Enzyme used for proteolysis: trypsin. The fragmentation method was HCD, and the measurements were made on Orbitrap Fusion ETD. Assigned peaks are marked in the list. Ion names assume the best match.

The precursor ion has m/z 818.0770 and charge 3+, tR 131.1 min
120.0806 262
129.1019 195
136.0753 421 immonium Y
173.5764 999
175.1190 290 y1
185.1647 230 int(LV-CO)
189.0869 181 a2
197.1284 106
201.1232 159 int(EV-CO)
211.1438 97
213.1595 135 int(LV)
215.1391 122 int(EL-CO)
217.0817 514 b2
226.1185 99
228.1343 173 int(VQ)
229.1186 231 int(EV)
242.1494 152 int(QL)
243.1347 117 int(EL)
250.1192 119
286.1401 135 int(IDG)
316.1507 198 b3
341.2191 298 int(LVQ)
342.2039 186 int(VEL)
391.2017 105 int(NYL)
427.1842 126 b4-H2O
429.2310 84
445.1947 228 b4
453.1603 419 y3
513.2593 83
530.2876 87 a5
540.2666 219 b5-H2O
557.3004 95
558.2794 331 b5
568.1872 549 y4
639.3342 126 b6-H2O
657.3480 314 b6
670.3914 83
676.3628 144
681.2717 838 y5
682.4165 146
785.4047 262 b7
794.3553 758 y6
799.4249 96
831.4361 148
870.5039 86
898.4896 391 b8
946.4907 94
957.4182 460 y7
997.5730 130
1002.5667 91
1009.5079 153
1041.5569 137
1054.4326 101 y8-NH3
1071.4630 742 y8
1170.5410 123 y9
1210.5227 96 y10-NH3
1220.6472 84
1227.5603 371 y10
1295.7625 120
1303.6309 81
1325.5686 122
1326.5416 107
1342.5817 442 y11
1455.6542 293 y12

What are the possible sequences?
SEVELVQLVIDGVNYLIDC[Methylthio]ER
Conf.: almost certain, 99%
Other possibilities: n/a